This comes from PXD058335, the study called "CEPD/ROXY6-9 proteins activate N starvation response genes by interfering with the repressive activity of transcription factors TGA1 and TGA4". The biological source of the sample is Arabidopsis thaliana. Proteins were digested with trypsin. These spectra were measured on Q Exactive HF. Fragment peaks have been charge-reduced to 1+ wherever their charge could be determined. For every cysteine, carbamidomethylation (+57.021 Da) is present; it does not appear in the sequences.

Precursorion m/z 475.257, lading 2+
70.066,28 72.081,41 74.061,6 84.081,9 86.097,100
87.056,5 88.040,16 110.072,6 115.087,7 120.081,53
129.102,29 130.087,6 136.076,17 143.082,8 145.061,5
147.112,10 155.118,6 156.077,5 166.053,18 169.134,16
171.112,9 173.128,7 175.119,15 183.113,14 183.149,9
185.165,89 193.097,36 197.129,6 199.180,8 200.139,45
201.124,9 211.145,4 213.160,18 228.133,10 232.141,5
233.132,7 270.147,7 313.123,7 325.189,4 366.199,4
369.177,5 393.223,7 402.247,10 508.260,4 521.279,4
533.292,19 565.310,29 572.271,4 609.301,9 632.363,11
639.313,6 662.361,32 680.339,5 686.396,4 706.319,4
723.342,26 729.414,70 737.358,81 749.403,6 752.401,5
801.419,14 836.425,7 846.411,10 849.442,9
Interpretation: VIGDYAVGR
Match probability: 99%
Mods: none; Elemental formula: C42H68N12O13; Intensity explained: 40%; Order not shown by the fragments: V1-I2, A6-V7
Marked peaks:
- 72.081: imm V
- 86.097: imm L/I
- 88.040: imm D
- 136.076: imm Y
- 175.119: y1
- 185.165: a2
- 213.160: b2
- 228.133: int(AVG)
- 232.141: y2
- 402.247: y4
- 565.310: y5
- 680.339: y6
- 737.358: y7